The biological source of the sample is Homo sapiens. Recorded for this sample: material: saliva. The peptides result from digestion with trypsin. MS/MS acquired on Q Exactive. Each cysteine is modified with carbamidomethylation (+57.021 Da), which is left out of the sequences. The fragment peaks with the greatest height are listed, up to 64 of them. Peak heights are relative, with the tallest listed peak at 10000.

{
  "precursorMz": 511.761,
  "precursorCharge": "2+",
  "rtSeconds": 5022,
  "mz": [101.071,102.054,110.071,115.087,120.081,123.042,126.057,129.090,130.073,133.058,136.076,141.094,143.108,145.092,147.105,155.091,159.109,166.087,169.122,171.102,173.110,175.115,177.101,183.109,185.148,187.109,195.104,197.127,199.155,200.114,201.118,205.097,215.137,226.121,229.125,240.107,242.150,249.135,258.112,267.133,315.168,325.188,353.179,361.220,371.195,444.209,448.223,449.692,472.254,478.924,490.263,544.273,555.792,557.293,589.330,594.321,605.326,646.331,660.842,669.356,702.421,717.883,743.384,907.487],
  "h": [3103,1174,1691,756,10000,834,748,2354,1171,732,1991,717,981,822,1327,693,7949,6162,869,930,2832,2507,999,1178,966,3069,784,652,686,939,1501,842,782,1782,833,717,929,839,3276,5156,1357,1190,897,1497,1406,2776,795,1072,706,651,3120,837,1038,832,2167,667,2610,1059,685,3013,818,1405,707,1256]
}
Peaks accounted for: 166.087 is y1; 267.133 is y2; 187.109 is b2; 315.168 is b3; 444.209 is b4; 557.293 is b5; 448.223 is y4-H2O; 371.195 is int. QEI; 101.071 is imm. Q; 102.054 is imm. E; 120.081 is imm. F
Peptide call: SVQEIQATF
Probability: 99%
PTMs: none
Chemical formula: C45H71N11O16
Backbone bonds with an ion: 6 of 8
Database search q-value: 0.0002
Termini: one end was not made by the enzyme
Residues whose order the peaks leave open: S1-V2, Q6-A7